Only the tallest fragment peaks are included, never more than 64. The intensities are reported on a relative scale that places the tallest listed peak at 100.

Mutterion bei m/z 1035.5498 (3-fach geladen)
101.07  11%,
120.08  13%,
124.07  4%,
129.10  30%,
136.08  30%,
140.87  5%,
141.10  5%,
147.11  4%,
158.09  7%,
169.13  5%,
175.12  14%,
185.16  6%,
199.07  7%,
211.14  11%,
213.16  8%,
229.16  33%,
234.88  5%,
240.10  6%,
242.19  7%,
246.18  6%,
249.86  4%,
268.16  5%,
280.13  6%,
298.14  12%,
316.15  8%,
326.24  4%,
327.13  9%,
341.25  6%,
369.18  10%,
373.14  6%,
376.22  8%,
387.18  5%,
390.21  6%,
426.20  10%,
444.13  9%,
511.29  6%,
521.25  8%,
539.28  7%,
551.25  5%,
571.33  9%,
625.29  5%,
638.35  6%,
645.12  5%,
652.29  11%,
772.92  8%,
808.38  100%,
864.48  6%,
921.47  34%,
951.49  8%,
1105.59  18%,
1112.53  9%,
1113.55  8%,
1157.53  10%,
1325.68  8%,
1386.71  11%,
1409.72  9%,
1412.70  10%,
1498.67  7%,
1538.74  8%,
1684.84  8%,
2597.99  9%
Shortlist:
- IKVPDNVLVQQEDLTSGYALLGVMMNTR, probability 0.90
Modified residues: none
Elemental formula: C135H226N36O43S2
Calculated mass: 3103.6046 Da
Mass error: +7.4 ppm
Explained intensity: 53%
Bond coverage: 12 of 27
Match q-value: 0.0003
Protein: Redox-sensing transcriptional repressor Rex (rex, A0AA87TDX8)
Protein positions: 182-209
Measured neutral mass: 3103.628 Da
Order not shown by the fragments: I1-K2, P4-L8, V9-T15, G17-Y18, A19-L20, G22-V23, N26-T27
Assignments:
101.07  11% <immonium Q>,
120.08  13% <?>,
124.07  4% <?>,
129.10  30% <?>,
136.08  30% <immonium Y>,
140.87  5% <?>,
141.10  5% <?>,
147.11  4% <?>,
158.09  7% <y(1)-NH3+>,
169.13  5% <?>,
175.12  14% <y(1)+>,
185.16  6% <internal-VL-CO>,
199.07  7% <?>,
211.14  11% <b(4)-NH3++>,
213.16  8% <internal-VL>,
229.16  33% <?>,
234.88  5% <?>,
240.10  6% <?>,
242.19  7% <b(2)+>,
246.18  6% <?>,
249.86  4% <?>,
268.16  5% <b(5)-H2O++>,
280.13  6% <?>,
298.14  12% <?>,
316.15  8% <?>,
326.24  4% <?>,
327.13  9% <internal-PDN>,
341.25  6% <b(3)+>,
369.18  10% <?>,
373.14  6% <internal-QED>,
376.22  8% <?>,
387.18  5% <?>,
390.21  6% <y(3)+>,
426.20  10% <internal-VPDN>,
444.13  9% <?>,
511.29  6% <?>,
521.25  8% <y(4)+>,
539.28  7% <internal-PDNVL>,
551.25  5% <?>,
571.33  9% <?>,
625.29  5% <?>,
638.35  6% <internal-PDNVLV>,
645.12  5% <?>,
652.29  11% <y(5)+>,
772.92  8% <?>,
808.38  100% <y(7)+>,
864.48  6% <?>,
921.47  34% <y(8)+>,
951.49  8% <?>,
1105.59  18% <y(10)+>,
1112.53  9% <?>,
1113.55  8% <y(20)++>,
1157.53  10% <?>,
1325.68  8% <y(12)+>,
1386.71  11% <?>,
1409.72  9% <?>,
1412.70  10% <y(13)+>,
1498.67  7% <?>,
1538.74  8% <?>,
1684.84  8% <?>,
2597.99  9% <?>

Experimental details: The proteins were cleaved with trypsin. Tandem mass spectra were obtained on Q Exactive.